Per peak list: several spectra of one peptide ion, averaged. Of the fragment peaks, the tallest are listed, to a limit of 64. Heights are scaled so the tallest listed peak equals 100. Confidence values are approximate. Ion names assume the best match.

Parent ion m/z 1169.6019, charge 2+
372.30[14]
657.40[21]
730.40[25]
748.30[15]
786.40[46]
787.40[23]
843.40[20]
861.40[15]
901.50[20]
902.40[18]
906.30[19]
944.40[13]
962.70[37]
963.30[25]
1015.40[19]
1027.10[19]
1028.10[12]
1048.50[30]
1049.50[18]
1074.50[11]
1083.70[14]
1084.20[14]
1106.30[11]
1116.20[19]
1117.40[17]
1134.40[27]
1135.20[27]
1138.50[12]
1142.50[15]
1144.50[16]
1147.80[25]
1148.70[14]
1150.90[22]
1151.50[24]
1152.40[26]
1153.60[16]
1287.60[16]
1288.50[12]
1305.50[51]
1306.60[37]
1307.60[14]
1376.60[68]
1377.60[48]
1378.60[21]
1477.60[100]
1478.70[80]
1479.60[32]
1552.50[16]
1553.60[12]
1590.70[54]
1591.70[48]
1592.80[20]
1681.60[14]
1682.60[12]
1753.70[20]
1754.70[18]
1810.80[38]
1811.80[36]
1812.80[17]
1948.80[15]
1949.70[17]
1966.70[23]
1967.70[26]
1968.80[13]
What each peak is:
372.30 y3 +KPK
657.40 y5 +WV
786.40 y6 +E
901.50 y7 +D
1048.50 y8 +F
1305.50 y10 +EQ
1376.60 y11 +A
1477.60 y12 +T
1590.70 y13 +L
1753.70 y14 +Y
1810.80 y15 +G
962.70 y16 2+ +L
1027.10 y17 2+ +E
1083.70 y18 2+ +I
748.30 b7
861.40 b8 +L
1681.60 b15
1287.60 y10-H2O
1074.50 y18-H2O 2+
843.40 b8-H2O
944.40 b9-H2O
1015.40 b10-H2O
1144.50 b11-H2O
1948.80 b17-H2O
730.40 y12-H2O 2+ or b7-H2O
787.40 y6 isotope
1049.50 y8 isotope
1306.60 y10 isotope
1377.60 y11 isotope
1478.70 y12 isotope
1591.70 y13 isotope
1682.60 b15 isotope
1754.70 y14 isotope
1811.80 y15 isotope
1949.70 b17-H2O isotope
Proposed sequence: TAIELGYLTAEQFDEWVKPK
Estimated confidence: 99%
Bonds covered: 14 of 19

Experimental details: Organism: Rattus norvegicus. Acquired with CID fragmentation. Fragment m/z values are accurate only to about 0.5.